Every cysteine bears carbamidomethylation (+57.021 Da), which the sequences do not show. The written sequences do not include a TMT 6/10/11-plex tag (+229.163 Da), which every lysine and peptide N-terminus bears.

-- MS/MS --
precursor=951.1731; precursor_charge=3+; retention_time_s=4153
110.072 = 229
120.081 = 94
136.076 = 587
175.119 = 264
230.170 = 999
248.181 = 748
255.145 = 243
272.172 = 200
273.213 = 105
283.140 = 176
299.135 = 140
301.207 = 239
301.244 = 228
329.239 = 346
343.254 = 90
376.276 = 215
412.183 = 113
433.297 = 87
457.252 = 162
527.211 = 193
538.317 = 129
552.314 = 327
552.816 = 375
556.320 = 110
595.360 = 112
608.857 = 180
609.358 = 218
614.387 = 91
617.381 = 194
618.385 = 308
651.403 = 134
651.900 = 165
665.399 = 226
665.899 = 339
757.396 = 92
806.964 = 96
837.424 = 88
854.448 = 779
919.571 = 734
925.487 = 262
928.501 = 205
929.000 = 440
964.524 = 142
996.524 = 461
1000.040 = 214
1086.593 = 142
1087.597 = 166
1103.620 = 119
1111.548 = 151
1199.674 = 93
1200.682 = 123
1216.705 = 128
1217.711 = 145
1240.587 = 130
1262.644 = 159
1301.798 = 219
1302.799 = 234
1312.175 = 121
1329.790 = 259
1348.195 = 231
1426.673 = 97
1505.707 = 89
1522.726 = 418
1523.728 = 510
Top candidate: VWVFRGEIIPGQEDAAPSNVGQPR, secure, 99%
Chemical formula: C125[13C]4H200N35[15N]O37 | Theoretical neutral mass: 2850.4980 Da | Cleavages seen: 15 of 23 | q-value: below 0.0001 | Protein: Small ribosomal subunit protein uS3 (rpsC, Q31L13) | Location: 203-226 | Neutral mass: 2850.497 Da
Interpreted peaks:
ion	m/z
immonium F	120.081
y1	175.119
cleaved tag	230.170
y2-NH3	255.145
y2	272.172
internal-PGQ	283.140
internal-PSN	299.135
a1	301.244
b1	329.239
internal-PGQE	412.183
y4	457.252
internal-PGQED	527.211
b7++	552.314
b7++ isotope	552.816
y5	556.320
b8++	608.857
b8++ isotope	609.358
b3	614.387
b9++	665.399
b9++ isotope	665.899
y7	757.396
y8-NH3	837.424
y8	854.448
y9	925.487
b14++	928.501
b14++ isotope	929.000
y10	996.524
b7-NH3	1086.593
b7-NH3 isotope	1087.597
b7	1103.620
y11	1111.548
b8-NH3	1199.674
b8-NH3 isotope	1200.682
b8	1216.705
b8 isotope	1217.711
y12	1240.587
a9	1301.798
a9 isotope	1302.799
b9	1329.790
y15-NH3	1505.707
y15	1522.726
y15 isotope	1523.728

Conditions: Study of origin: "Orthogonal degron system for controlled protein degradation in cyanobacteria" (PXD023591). organism=Synechococcus elongatus PCC 7942 = FACHB-805. Experimental condition: strain: PCC 7942; method: TMT labelling, nanoLC-MS/MS Q Exactive HF-X, HCD DDA; mixed conditions: uninduced, 2 h induced, 4 h induced degron system (3 replicates each). Protein digestion was performed with trypsin.